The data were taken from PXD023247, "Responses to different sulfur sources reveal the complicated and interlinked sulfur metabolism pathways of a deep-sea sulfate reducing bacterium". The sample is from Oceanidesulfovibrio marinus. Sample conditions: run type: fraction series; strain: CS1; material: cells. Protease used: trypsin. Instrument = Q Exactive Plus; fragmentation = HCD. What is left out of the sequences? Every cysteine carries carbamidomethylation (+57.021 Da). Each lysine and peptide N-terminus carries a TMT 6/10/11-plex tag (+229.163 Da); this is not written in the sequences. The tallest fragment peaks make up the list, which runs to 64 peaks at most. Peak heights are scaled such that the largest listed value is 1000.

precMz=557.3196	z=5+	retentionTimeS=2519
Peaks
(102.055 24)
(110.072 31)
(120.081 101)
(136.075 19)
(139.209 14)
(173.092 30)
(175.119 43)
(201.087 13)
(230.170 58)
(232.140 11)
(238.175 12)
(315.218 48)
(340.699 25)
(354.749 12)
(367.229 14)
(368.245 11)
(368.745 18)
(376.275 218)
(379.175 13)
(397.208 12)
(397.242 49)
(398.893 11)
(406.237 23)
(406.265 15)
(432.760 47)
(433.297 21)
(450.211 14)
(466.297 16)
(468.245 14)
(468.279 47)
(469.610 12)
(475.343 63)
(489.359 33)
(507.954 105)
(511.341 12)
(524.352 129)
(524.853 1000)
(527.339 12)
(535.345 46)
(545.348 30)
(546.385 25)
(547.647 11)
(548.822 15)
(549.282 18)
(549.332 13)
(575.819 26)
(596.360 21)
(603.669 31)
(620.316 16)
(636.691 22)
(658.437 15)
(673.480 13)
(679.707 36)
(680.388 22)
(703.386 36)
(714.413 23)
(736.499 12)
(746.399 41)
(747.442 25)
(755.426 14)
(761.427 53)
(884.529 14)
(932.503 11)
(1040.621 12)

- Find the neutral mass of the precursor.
  That works out to 2781.562 Da: (m/z − 1.00728) × 5.

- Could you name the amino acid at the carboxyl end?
  Lysine, i.e. K.

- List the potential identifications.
  1) LTTIPEHEWDKVEAEAVK (very strong)

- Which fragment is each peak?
  376.275 y1; 475.343 y2; 238.175 y2++; 546.385 y3; 545.348 b3; 658.437 b4; 884.529 b6; 575.819 b8++; 603.669 b11+++; 636.691 b12+++; 679.707 b13+++; 703.386 b14+++; 746.399 b15+++; 527.339 b3-H2O; 102.055 E immonium; 110.072 H immonium; 230.170 cleaved tag

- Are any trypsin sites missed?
  1, after K11.

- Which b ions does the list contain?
  b3, b4, b6, b8, b11, b12, b13, b14 and b15.

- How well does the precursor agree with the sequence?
  Calculated m/z 557.3177 implies an error of +3.4 ppm.

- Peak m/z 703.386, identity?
  At m/z 703.386: b14+++, corresponding to the first 14 residues (LTTIPEHEWDKVEA), charge 3+.